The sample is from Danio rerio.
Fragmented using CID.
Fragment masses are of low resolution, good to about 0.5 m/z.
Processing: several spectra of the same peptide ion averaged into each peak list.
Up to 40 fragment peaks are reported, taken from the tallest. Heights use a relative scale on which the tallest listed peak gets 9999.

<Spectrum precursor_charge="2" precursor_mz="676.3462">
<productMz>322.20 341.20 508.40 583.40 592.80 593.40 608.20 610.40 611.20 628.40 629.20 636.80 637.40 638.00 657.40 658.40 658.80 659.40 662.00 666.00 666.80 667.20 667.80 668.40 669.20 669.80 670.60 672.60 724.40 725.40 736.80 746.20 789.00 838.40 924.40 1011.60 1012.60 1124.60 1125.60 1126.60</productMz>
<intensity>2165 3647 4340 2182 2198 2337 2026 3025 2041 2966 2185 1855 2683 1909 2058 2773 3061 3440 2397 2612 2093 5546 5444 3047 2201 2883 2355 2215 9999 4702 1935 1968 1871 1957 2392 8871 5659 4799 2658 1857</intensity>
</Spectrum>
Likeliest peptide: NLLSSLSEDAFR - 0.99
PTMs: none; Elemental formula: C58H94N16O21; Calculated monoisotopic mass: 1350.6779 Da; Backbone bonds with an ion: 7 of 11; Stretches of unproven order: N1-L2, S5-L6, D9-A10, F11-R12
Fragment assignments:
724.40,y6
1011.60,y9
1012.60,y9 isotope
667.20,p-18^2+
1124.60,y10
725.40,y6 isotope
508.40,y4
341.20,b3
610.40,b6-18 or y11-18^2+
628.40,b6
637.40,y5
1125.60,y10 isotope
924.40,y8
322.20,y2